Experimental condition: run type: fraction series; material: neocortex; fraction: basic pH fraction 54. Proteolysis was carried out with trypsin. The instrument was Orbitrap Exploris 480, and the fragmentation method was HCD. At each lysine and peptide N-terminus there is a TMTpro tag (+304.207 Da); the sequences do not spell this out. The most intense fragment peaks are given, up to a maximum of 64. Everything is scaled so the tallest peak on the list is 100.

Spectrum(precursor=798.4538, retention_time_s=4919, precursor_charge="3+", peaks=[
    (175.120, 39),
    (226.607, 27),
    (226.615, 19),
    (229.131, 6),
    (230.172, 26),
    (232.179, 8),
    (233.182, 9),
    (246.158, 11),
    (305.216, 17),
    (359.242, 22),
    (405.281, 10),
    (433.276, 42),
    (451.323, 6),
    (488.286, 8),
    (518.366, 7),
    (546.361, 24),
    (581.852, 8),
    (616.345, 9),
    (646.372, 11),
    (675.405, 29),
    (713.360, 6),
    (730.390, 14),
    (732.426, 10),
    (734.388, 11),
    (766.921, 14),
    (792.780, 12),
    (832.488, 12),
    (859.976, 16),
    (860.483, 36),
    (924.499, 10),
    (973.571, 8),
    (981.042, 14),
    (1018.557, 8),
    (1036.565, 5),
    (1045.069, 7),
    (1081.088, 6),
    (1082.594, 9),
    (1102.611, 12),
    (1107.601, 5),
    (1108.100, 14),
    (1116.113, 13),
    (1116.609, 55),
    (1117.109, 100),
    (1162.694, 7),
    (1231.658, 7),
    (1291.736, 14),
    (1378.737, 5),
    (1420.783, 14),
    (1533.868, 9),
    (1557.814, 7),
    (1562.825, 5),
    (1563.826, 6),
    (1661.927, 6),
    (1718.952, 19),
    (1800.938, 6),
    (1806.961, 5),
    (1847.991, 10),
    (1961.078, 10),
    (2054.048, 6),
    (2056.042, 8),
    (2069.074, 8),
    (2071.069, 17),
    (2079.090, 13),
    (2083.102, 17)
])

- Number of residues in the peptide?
  Its length is 15 residues.

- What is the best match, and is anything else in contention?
  QLEGQLEEKNQELAR, 99%

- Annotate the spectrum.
  y1 (175.120), y2 (246.158), y3 (359.242), y4 (488.286), y5 (616.345), y6 (730.390), y7 (1162.694), y7²⁺ (581.852), y8 (1291.736), y8²⁺ (646.372), y9 (1420.783), y10 (1533.868), y11 (1661.927), y12 (1718.952), y12²⁺ (859.976), y13 (1847.991), y13²⁺ (924.499), y14 (1961.078), y14²⁺ (981.042), b1 (433.276), b2 (546.361), b3 (675.405), b4 (732.426), b5 (860.483), b6 (973.571), b7 (1102.611), b8 (1231.658), b9²⁺ (832.488), y2-NH3 (229.131), y6-NH3 (713.360), a1 (405.281), a2 (518.366), prec-NH3³⁺ (792.780), cleaved tag (305.216)

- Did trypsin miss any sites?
  n = 1; after K9.

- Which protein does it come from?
  Liprin-alpha 4 (Ppfia4, B8QI36), residues 394 to 408.